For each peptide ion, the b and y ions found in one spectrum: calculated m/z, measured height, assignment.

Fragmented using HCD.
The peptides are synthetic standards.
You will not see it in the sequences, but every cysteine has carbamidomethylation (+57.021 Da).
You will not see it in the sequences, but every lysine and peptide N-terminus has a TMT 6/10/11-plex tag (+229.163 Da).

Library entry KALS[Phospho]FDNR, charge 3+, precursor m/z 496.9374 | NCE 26
175.1190|6 y1
289.1619|100 y2
294.2177|3 b1++
329.7362|5 b2++
386.2783|8 b3++
404.1888|1 y3
469.7775|2 b4++
551.2573|6 y4
600.8251|73 b6++
657.8466|4 b7++
718.2556|1 y5

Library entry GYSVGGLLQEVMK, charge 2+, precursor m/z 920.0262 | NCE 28
287.1917|9 b1
376.2757|62 y1
450.2550|41 b2
507.3162|63 y2
537.2870|31 b3
606.3846|50 y3
636.3555|88 b4
693.3769|29 b5
735.4272|36 y4
750.3984|22 b6
863.4858|100 y5
976.5699|83 y6
1089.6539|8 y7
1104.6251|24 b9
1146.6754|21 y8
1203.6969|70 y9
1233.6677|30 b10
1302.7653|21 y10
1332.7361|30 b11
1463.7766|30 b12

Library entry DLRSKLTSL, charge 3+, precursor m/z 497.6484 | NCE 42
132.1019|13 y1
219.1339|16 y2
307.6948|9 b3++
320.1816|3 y3
345.1971|100 b1
351.2108|2 b4++
439.2814|3 y6++
458.2812|13 b2
517.3320|33 y7++
573.8740|39 y8++
614.3823|4 b3
701.4144|6 b4
877.5556|9 y6

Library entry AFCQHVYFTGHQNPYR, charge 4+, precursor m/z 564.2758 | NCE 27
175.1190|6 y1
218.1212|2 y3++
338.1823|2 y2
339.1719|5 y5++
407.7014|9 y6++
435.2350|26 y3
437.2156|54 b5++
448.2757|3 b2
486.7498|34 b6++
506.9128|9 y12+++
526.5889|14 b11+++
549.2780|36 y4
560.2701|100 y9++
568.2814|15 b7++
569.2751|27 b12+++
607.2894|22 b13+++
608.3064|9 b3
639.6403|1 b14+++
641.8018|47 y10++
677.3365|36 y5
691.3360|19 y11++
692.3395|7 b9++
693.9948|1 b15+++
720.8502|17 b10++
736.3650|14 b4
759.8655|6 y12++
789.3797|8 b11++
814.3954|2 y6
871.4169|2 y7
873.4239|2 b5
972.4646|3 y8